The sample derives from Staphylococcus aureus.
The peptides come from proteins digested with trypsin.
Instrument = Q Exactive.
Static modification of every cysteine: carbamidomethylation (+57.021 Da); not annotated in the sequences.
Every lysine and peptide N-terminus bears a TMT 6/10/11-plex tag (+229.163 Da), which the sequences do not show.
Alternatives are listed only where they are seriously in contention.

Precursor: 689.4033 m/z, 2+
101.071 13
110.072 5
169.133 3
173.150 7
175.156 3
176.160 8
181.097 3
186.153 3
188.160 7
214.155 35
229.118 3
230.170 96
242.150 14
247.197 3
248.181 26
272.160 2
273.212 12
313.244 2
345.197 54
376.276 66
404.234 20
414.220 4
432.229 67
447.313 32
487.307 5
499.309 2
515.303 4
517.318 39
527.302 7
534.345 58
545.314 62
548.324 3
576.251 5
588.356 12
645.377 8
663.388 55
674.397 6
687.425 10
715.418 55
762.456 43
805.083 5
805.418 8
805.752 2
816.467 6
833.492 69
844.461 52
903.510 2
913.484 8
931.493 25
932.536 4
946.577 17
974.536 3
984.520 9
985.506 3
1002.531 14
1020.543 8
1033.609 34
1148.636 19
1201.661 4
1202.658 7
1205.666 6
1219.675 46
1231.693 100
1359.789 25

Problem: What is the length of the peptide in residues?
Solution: 9 amino acid residues.

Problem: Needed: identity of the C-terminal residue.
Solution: Lysine, i.e. K.

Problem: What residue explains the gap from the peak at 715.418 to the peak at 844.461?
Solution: With a residue mass of 129.043, glutamate (E) matches the gap of 129.043.

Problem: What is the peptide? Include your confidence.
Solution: DSIAVESAK
Posterior probability: 99%
Runners-up: none

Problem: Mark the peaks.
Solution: 229.118 -> int VE; 230.170 -> whole tag; 272.160 -> int SIA; 345.197 -> b1+; 376.276 -> y1+; 404.234 -> a2+; 414.220 -> b2-H2O+; 432.229 -> b2+; 447.313 -> y2+; 527.302 -> b3-H2O+; 534.345 -> y3+; 545.314 -> b3+; 645.377 -> y4-H2O+; 663.388 -> y4+; 687.425 -> a5+; 715.418 -> b5+; 762.456 -> y5+; 816.467 -> y6-NH3+; 833.492 -> y6+; 844.461 -> b6+; 913.484 -> b7-H2O+; 931.493 -> b7+; 946.577 -> y7+; 974.536 -> a8+; 984.520 -> b8-H2O+; 1002.531 -> b8+; 1033.609 -> y8+

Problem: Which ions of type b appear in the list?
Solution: b1, b2, b3, b5, b6, b7 and b8.